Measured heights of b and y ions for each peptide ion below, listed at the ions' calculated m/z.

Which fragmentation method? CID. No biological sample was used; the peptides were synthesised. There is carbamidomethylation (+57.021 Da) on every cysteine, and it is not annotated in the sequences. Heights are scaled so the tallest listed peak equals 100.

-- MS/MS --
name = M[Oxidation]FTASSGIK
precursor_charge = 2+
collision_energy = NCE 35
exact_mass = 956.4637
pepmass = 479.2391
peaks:
> 147.113;4 [y1]
> 246.145;1 [y5++]
> 260.197;1 [y2]
> 295.111;60 [b2]
> 317.218;4 [y3]
> 332.187;2 [y7++]
> 396.159;18 [b3]
> 404.250;8 [y4]
> 467.196;3 [b4]
> 491.282;19 [y5]
> 554.228;1 [b5]
> 562.320;47 [y6]
> 641.260;1 [b6]
> 663.367;100 [y7]
> 698.281;1 [b7]
> 810.436;8 [y8]
> 811.365;8 [b8]

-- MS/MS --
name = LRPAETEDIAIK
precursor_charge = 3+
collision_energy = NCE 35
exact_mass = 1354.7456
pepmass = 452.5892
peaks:
> 147.113;14 [y1]
> 166.121;1 [y3++]
> 184.126;1 [b3++]
> 219.645;1 [b4++]
> 222.663;2 [y4++]
> 260.197;13 [y2]
> 270.192;48 [b2]
> 280.176;3 [y5++]
> 284.166;46 [b5++]
> 331.234;33 [y3]
> 334.690;79 [b6++]
> 344.697;9 [y6++]
> 367.245;4 [b3]
> 395.221;86 [y7++]
> 399.211;67 [b7++]
> 438.282;24 [b4]
> 444.318;30 [y4]
> 456.725;2 [b8++]
> 459.743;1 [y8++]
> 495.261;2 [y9++]
> 513.267;21 [b9++]
> 543.787;22 [y10++]
> 548.785;37 [b10++]
> 559.345;100 [y5]
> 567.325;69 [b5]
> 605.327;32 [b11++]
> 621.838;16 [y11++]
> 668.373;11 [b6]
> 688.388;48 [y6]
> 789.435;35 [y7]
> 797.415;1 [b7]
> 912.442;3 [b8]
> 918.478;1 [y8]
> 1025.526;1 [b9]
> 1096.563;3 [b10]

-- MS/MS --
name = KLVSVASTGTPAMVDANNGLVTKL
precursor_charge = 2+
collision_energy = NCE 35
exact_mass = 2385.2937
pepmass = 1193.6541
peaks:
> 341.255;1 [b3]
> 361.245;2 [y3]
> 428.287;2 [b4]
> 460.313;4 [y4]
> 527.355;7 [b5]
> 573.397;1 [y5]
> 598.392;10 [b6]
> 622.339;1 [b13++]
> 630.419;3 [y6]
> 673.361;1 [y13++]
> 685.424;7 [b7]
> 721.887;1 [y14++]
> 729.387;1 [b15++]
> 744.461;4 [y7]
> 772.411;1 [y15++]
> 786.472;14 [b8]
> 843.493;6 [b9]
> 851.446;1 [y17++]
> 858.504;6 [y8]
> 907.459;2 [b19++]
> 929.541;33 [y9]
> 930.480;9 [y19++]
> 944.541;44 [b10]
> 964.001;1 [b20++]
> 1013.536;2 [b21++]
> 1023.530;2 [y21++]
> 1041.594;1 [b11]
> 1044.568;30 [y10]
> 1064.059;3 [b22++]
> 1073.065;1 [y22++]
> 1112.631;9 [b12]
> 1128.107;7 [b23++]
> 1129.607;6 [y23++]
> 1143.637;15 [y11]
> 1243.672;10 [b13]
> 1274.677;11 [y12]
> 1342.740;19 [b14]
> 1345.714;4 [y13]
> 1442.767;100 [y14]
> 1457.767;25 [b15]
> 1528.804;5 [b16]
> 1543.815;15 [y15]
> 1600.836;37 [y16]
> 1642.847;4 [b17]
> 1701.884;15 [y17]
> 1756.890;4 [b18]
> 1788.916;23 [y18]
> 1813.911;1 [b19]
> 1859.953;20 [y19]
> 1926.995;8 [b20]
> 1959.022;3 [y20]

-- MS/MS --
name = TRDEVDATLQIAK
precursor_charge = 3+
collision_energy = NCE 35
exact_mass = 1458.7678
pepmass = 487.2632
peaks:
> 147.113;15 [y1]
> 187.095;7 [b3++]
> 218.150;14 [y2]
> 230.150;3 [y4++]
> 251.616;3 [b4++]
> 258.156;7 [b2]
> 286.692;22 [y5++]
> 301.151;15 [b5++]
> 331.234;17 [y3]
> 337.216;14 [y6++]
> 358.664;21 [b6++]
> 372.734;32 [y7++]
> 373.183;13 [b3]
> 394.183;39 [b7++]
> 430.248;32 [y8++]
> 444.707;51 [b8++]
> 459.293;100 [y4]
> 479.782;8 [y9++]
> 501.249;19 [b9++]
> 502.226;26 [b4]
> 544.303;1 [y10++]
> 565.278;21 [b10++]
> 572.377;65 [y5]
> 601.294;33 [b5]
> 621.820;71 [b11++]
> 657.338;41 [b12++]
> 673.424;38 [y6]
> 716.321;24 [b6]
> 744.461;18 [y7]
> 787.358;10 [b7]
> 859.488;8 [y8]
> 888.406;6 [b8]

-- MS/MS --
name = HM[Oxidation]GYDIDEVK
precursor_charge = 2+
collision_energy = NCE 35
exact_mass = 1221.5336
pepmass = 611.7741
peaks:
> 246.181;25 [y2]
> 285.102;26 [b2]
> 302.171;1 [y5++]
> 342.123;1 [b3]
> 359.685;1 [y6++]
> 367.152;1 [b6++]
> 375.224;11 [y3]
> 424.666;1 [b7++]
> 441.216;1 [y7++]
> 469.727;1 [y8++]
> 489.187;1 [b8++]
> 490.251;7 [y4]
> 505.186;6 [b4]
> 543.245;23 [y9++]
> 603.335;48 [y5]
> 620.213;18 [b5]
> 718.362;10 [y6]
> 733.297;11 [b6]
> 848.324;30 [b7]
> 881.425;6 [y7]
> 938.447;100 [y8]
> 977.367;65 [b8]
> 1076.435;30 [b9]
> 1085.482;48 [y9]

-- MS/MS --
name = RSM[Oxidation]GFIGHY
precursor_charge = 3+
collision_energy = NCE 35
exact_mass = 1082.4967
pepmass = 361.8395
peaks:
> 182.081;20 [y1]
> 196.092;6 [b3++]
> 224.602;3 [b4++]
> 244.140;2 [b2]
> 245.126;15 [y4++]
> 298.136;67 [b5++]
> 318.661;7 [y5++]
> 319.140;7 [y2]
> 347.171;12 [y6++]
> 354.679;22 [b6++]
> 376.162;50 [y3]
> 383.189;1 [b7++]
> 391.176;6 [b3]
> 420.689;1 [y7++]
> 448.197;31 [b4]
> 451.719;15 [b8++]
> 464.205;1 [y8++]
> 489.246;100 [y4]
> 595.266;24 [b5]
> 636.314;2 [y5]
> 693.336;3 [y6]
> 708.350;1 [b6]
> 765.371;1 [b7]

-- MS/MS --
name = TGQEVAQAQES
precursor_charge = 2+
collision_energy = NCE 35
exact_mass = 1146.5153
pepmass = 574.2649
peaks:
> 235.092;14 [y2]
> 287.135;4 [b3]
> 363.151;17 [y3]
> 416.178;21 [b4]
> 434.188;57 [y4]
> 515.246;100 [b5]
> 562.247;62 [y5]
> 586.283;40 [b6]
> 633.284;100 [y6]
> 714.342;70 [b7]
> 732.352;16 [y7]
> 785.379;28 [b8]
> 861.395;3 [y8]
> 913.437;43 [b9]
> 1042.480;6 [b10]

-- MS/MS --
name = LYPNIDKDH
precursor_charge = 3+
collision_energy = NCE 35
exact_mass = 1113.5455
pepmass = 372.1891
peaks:
> 136.055;3 [y2++]
> 156.077;3 [y1]
> 200.103;1 [y3++]
> 257.616;1 [y4++]
> 271.104;1 [y2]
> 277.155;13 [b2]
> 314.158;1 [y5++]
> 399.199;1 [y3]
> 419.706;100 [y7++]
> 422.732;1 [b7++]
> 480.245;1 [b8++]
> 501.238;4 [y8++]
> 514.226;1 [y4]
> 601.334;1 [b5]
> 627.310;1 [y5]
> 716.361;1 [b6]
> 741.353;1 [y6]

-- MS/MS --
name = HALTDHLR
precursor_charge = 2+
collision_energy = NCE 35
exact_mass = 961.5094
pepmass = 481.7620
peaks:
> 175.119;15 [y1]
> 209.103;55 [b2]
> 212.121;1 [b4++]
> 288.203;4 [y2]
> 322.187;14 [b3]
> 338.164;1 [b6++]
> 377.714;1 [y6++]
> 394.706;2 [b7++]
> 413.233;21 [y7++]
> 423.235;6 [b4]
> 538.262;43 [b5]
> 540.289;8 [y4]
> 641.337;39 [y5]
> 675.321;4 [b6]
> 754.421;100 [y6]
> 788.405;9 [b7]
> 825.458;33 [y7]

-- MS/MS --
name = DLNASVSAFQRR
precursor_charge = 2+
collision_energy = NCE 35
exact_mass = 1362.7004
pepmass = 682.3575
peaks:
> 229.118;1 [b2]
> 331.220;1 [y2]
> 343.161;3 [b3]
> 382.712;1 [y6++]
> 414.198;3 [b4]
> 432.246;1 [y7++]
> 459.279;1 [y3]
> 475.762;1 [y8++]
> 501.230;1 [b5]
> 511.281;2 [y9++]
> 568.302;4 [y10++]
> 595.302;1 [b11++]
> 600.299;1 [b6]
> 606.347;1 [y4]
> 624.844;100 [y11++]
> 687.331;1 [b7]
> 758.368;1 [b8]
> 764.416;2 [y6]
> 863.485;1 [y7]
> 905.436;1 [b9]
> 950.517;1 [y8]
> 1021.554;1 [y9]
> 1135.597;1 [y10]
> 1189.596;5 [b11]

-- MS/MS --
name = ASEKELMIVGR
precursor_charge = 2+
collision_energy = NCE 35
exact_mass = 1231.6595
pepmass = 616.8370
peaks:
> 175.119;1 [y1]
> 232.140;11 [y2]
> 273.132;1 [b5++]
> 288.119;3 [b3]
> 288.170;3 [y5++]
> 331.209;18 [y3]
> 395.194;1 [b7++]
> 409.234;1 [y7++]
> 416.214;8 [b4]
> 444.293;30 [y4]
> 473.281;25 [y8++]
> 501.270;4 [b9++]
> 537.802;17 [y9++]
> 545.257;20 [b5]
> 575.333;53 [y5]
> 581.318;31 [y10++]
> 658.341;15 [b6]
> 688.417;71 [y6]
> 789.381;11 [b7]
> 817.460;100 [y7]
> 902.465;12 [b8]
> 945.555;15 [y8]
> 1001.534;10 [b9]
> 1058.555;2 [b10]
> 1074.598;3 [y9]
> 1161.630;1 [y10]